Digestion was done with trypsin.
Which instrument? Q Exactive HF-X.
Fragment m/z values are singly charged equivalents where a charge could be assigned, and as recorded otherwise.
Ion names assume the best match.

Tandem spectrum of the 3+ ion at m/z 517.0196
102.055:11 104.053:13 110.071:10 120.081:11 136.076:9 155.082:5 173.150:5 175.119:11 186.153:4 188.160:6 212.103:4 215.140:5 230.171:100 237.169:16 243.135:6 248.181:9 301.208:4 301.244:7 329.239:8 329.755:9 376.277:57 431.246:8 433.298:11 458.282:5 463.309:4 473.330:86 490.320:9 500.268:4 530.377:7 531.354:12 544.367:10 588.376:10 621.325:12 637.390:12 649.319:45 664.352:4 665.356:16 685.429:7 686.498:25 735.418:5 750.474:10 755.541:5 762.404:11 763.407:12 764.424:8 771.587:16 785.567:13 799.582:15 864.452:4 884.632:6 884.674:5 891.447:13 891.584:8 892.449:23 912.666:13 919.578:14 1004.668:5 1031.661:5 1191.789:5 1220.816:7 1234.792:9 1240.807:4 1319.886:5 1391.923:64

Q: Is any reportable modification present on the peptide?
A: Affirmative: a TMT 6/10/11-plex tag on the N-terminus, a TMT 6/10/11-plex tag on K2 and a TMT 6/10/11-plex tag on K7.

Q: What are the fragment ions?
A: imm F (120.081), tag ion (230.171), a1 (301.244), b1 (329.239), y1 (376.277), y2 (490.320), b5^2 (530.377), y3 (637.390), b2 (686.498), y4 (750.474), a3 (771.587), b3 (799.582), a4 (884.674), b4 (912.666), y6 (1220.816)

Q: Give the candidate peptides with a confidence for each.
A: [+229.1629]-VK[+229.1629]ILFNK[+229.1629]
Match probability: 99%
Lower-ranked matches: none

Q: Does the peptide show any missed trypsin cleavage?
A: Number missed: 1, directly after K2.

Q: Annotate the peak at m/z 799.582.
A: The m/z 799.582 peak is b3, meaning the first 3 residues (VKI), charge 1+.

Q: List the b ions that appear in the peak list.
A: b1, b2, b3, b4 and b5.